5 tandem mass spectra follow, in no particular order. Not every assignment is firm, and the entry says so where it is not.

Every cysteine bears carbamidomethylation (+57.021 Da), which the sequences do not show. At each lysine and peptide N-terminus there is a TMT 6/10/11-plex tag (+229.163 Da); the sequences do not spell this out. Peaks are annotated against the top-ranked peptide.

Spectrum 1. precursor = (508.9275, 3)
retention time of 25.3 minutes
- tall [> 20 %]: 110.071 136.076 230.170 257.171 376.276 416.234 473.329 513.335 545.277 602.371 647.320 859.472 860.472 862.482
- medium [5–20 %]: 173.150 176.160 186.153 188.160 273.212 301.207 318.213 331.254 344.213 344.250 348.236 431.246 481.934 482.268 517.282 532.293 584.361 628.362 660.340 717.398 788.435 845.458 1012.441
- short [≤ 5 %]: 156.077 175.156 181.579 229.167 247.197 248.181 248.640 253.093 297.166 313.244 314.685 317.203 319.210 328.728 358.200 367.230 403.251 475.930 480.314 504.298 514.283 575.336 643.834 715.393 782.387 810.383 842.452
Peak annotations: 110.07 [imm H], 136.08 [imm Y], 230.17 [tag ion], 257.17 [y2²⁺], 314.69 [y3²⁺], 344.21 [b1], 358.20 [y4²⁺], 376.28 [y1], 403.25 [a2], 431.25 [b2], 504.30 [a3], 513.34 [y2], 514.28 [b3-H2O], 532.29 [b3], 628.36 [y3], 647.32 [b4], 715.39 [y4], 782.39 [a5], 810.38 [b5], 1012.44 [b7]
Matches:
  NSTDYSDHK: firm
Monoisotopic mass: 1523.7622 Da | Intensity explained: 41%

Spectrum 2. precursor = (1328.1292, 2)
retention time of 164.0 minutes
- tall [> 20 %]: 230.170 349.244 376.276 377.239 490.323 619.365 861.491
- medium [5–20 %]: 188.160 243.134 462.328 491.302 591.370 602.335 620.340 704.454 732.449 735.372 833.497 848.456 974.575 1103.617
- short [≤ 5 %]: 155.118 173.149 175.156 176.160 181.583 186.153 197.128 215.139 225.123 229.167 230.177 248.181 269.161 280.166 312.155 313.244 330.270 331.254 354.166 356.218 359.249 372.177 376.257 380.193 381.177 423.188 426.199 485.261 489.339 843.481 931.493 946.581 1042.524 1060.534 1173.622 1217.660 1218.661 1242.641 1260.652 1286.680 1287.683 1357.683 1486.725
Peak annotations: 215.14 [LE-CO internal], 225.12 [LE-H2O internal], 230.17 [tag ion], 243.13 [LE internal], 349.24 [a1], 354.17 [EIE-H2O internal], 356.22 [LEI internal], 359.25 [y1-NH3], 372.18 [EIE internal], 376.28 [y1], 377.24 [b1], 462.33 [a2], 485.26 [LEIE internal], 490.32 [b2], 491.30 [y2], 591.37 [a3], 602.34 [y3-H2O], 619.37 [b3], 620.34 [y3], 704.45 [a4], 732.45 [b4], 735.37 [y4], 833.50 [a5], 843.48 [b5-H2O], 848.46 [y5], 861.49 [b5], 931.49 [y6-H3PO4], 946.58 [a6], 974.58 [b6], 1060.53 [y7-H3PO4], 1103.62 [b7], 1173.62 [y8-H3PO4], 1217.66 [b8], 1218.66 [b8 13C], 1286.68 [b9-H3PO4], 1287.68 [b9-H3PO4 13C]
Matches:
  FLEIEIENS(ph)IET(ph)LDEDK: firm
Monoisotopic mass: 2654.2423 Da | Intensity explained: 88%

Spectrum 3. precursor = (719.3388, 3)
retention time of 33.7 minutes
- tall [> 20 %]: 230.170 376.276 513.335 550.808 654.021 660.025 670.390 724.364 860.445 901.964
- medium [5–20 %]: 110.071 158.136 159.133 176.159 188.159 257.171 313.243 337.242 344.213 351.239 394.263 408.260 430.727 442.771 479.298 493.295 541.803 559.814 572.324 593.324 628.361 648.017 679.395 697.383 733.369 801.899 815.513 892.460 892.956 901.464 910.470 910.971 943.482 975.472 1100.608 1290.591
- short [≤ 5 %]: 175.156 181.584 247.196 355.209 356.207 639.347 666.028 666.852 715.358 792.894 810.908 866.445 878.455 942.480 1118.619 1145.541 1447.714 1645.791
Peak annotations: 110.07 [imm H], 230.17 [tag ion], 257.17 [y2²⁺], 344.21 [b1], 351.24 [b2²⁺], 376.28 [y1], 408.26 [b3²⁺], 430.73 [y5-H3PO4²⁺], 442.77 [b4-H3PO4²⁺], 493.30 [b5-H3PO4²⁺], 513.34 [y2], 550.81 [b6-H3PO4²⁺], 628.36 [y3], 697.38 [y4-H3PO4], 815.51 [b3], 860.45 [y5-H3PO4], 975.47 [y6-H3PO4], 1100.61 [b6-H3PO4]
Matches:
  NKNS(ph)TDYS(ph)DHK: good
  NKNST(ph)DYS(ph)DHK: speculative
Positional isomers that this scan does not fully resolve.
Monoisotopic mass: 2154.9957 Da | Intensity explained: 46%

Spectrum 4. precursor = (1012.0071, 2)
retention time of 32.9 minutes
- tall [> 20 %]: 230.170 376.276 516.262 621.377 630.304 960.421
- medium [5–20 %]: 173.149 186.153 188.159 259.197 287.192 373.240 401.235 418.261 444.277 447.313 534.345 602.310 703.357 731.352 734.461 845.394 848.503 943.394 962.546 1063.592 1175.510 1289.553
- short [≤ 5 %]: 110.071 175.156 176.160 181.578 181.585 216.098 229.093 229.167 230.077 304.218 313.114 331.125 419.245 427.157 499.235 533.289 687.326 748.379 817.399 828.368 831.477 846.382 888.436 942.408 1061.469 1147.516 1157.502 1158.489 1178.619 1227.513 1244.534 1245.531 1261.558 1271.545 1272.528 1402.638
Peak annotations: 216.10 [NT internal], 229.09 [NN internal], 230.08 [ND internal], 230.17 [tag ion], 259.20 [a1], 287.19 [b1], 313.11 [DNT-H2O internal], 331.13 [DNT internal], 373.24 [a2], 376.28 [y1], 401.24 [b2], 447.31 [y2], 499.24 [b3-NH3], 516.26 [b3], 534.35 [y3], 602.31 [a4], 621.38 [y4], 630.30 [b4], 703.36 [a5], 731.35 [b5], 734.46 [y5], 817.40 [a6], 828.37 [b6-NH3], 831.48 [y6-NH3], 845.39 [b6], 848.50 [y6], 942.41 [b7-H2O], 943.39 [b7-NH3], 960.42 [b7], 962.55 [y7], 1061.47 [b8], 1063.59 [y8], 1147.52 [a9], 1157.50 [b9-H2O], 1158.49 [b9-NH3], 1175.51 [b9], 1178.62 [y9], 1261.56 [a10], 1271.55 [b10-H2O], 1272.53 [b10-NH3], 1289.55 [b10], 1402.64 [b11]
Matches:
  GNDNTNDTNNLSSAK: firm
Monoisotopic mass: 2022.0020 Da | Intensity explained: 85%

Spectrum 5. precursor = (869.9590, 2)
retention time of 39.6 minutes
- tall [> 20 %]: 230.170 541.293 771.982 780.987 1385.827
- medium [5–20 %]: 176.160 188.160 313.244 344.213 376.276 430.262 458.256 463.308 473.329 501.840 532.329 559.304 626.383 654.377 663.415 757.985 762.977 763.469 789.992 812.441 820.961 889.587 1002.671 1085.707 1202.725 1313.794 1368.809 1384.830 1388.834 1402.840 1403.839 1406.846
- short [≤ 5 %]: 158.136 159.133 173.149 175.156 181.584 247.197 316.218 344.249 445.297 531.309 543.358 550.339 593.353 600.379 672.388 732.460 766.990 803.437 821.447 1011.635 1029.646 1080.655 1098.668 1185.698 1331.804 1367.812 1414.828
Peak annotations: 230.17 [tag ion], 316.22 [a1], 344.21 [b1], 376.28 [y1], 430.26 [a2], 445.30 [y2-H3PO4], 458.26 [b2], 501.84 [y5-H3PO4²⁺], 532.33 [y3-H3PO4], 541.29 [b3-H3PO4], 654.38 [b4-H3PO4], 820.96 [p-H3PO4²⁺], 889.59 [y4-H3PO4], 1002.67 [y5-H3PO4], 1011.64 [b5-H3PO4], 1098.67 [b6-H3PO4]
Matches:
  NNT(ph)IKSS(ph)K: fair
  NNT(ph)IKS(ph)SK: speculative
Positional isomers that this scan does not fully resolve.

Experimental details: The sample analysed here came from Plasmodium falciparum 3D7. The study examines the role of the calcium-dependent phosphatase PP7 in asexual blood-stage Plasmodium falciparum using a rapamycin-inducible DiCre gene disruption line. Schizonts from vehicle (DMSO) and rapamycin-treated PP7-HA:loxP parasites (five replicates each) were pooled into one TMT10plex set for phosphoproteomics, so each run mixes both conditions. The digest was prepared with trypsin. For these measurements the instrument was Orbitrap Eclipse and fragmentation was done by HCD.